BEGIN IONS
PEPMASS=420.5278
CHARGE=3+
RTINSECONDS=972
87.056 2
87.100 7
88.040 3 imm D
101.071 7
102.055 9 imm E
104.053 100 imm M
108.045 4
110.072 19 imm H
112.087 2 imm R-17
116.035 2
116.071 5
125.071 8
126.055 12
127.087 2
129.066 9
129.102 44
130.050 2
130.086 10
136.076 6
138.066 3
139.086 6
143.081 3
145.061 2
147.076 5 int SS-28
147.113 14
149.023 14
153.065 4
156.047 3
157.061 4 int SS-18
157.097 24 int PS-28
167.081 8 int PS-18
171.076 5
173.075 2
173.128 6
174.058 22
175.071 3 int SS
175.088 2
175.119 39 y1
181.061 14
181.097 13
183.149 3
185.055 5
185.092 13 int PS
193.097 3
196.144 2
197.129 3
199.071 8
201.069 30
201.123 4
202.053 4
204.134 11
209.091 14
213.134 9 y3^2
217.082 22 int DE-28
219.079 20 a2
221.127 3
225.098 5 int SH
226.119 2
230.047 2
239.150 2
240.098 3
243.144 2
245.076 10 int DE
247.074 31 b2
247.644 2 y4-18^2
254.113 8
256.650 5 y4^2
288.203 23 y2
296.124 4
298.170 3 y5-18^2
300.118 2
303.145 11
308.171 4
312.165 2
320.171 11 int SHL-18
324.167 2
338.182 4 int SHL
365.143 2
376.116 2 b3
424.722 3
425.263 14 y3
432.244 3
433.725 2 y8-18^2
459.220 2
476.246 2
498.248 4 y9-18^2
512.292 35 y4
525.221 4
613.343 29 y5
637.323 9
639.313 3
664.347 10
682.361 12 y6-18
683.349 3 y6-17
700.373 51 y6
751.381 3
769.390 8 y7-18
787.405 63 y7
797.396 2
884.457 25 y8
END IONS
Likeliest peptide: MDEPSSTSHLR
ID confidence: confident
Lower-ranked matches: none
Modified residues: none; Formula: C50H82N16O20S; Precursor error: +0.3 ppm; Matched intensity: 60%; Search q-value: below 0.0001

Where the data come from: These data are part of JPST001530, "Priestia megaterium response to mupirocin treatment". Origin (species): Priestia megaterium NBRC 15308 = ATCC 14581. Sample conditions: strain: NBRC 15308 (ATCC 14581). Proteins were digested with trypsin. Measured on Q Exactive.